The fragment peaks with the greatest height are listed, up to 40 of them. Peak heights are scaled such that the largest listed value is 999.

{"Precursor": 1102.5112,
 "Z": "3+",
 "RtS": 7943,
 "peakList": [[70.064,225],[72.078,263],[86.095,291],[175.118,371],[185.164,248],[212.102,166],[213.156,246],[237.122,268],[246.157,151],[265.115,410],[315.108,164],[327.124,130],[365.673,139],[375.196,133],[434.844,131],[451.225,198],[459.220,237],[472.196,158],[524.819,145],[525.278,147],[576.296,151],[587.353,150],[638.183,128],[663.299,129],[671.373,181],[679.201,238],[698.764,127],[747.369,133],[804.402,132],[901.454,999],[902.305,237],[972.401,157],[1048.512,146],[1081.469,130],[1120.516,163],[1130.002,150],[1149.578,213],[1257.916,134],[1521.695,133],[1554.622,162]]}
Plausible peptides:
  TYYDDEDPFDVLVLVEDQTFPGC(+57.02)VIEAR [probable, 90%]
Monoisotopic mass: 3304.5122 Da
Mass error: -0.1 ppm
Explained intensity: 59%
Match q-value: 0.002
Measured neutral mass: 3304.512 Da
Order not shown by the fragments: T1-Y2, Y3-D7, P8-V15, E16-Q18, V24-I25
Annotated peaks: imm P = 70.064 | imm V = 72.078 | imm L/I = 86.095 | y1 = 175.118 | a2 = 237.122 | y2 = 246.157 | b2 = 265.115 | y3 = 375.196 | y8²⁺ = 451.225 | internal PFDV = 459.220 | y5 = 587.353 | internal PFDVLV = 671.373 | y6 = 747.369 | y7 = 804.402 | y8 = 901.454 | b7 = 902.305 | y9 = 1048.512 | y10 = 1149.578 | y13 = 1521.695

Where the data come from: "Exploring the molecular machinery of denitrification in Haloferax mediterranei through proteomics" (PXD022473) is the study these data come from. Material from Haloferax mediterranei ATCC 33500 was analysed. Recorded for this sample: strain: R-4 (ATCC 33500); material: membrane fraction (detergent micelles); genotype: wild type; treatment: anaerobic with 50 mM nitrate (denitrifying); time: 6 days anaerobic incubation; medium: 20% salt water with 0.5% yeast extract; extract: Triton X-100 solubilised membrane proteins; method: reversed-phase peptide LC, positive ESI QTOF, Auto MS/MS. The proteins underwent trypsin digestion. Fragmentation used: CID.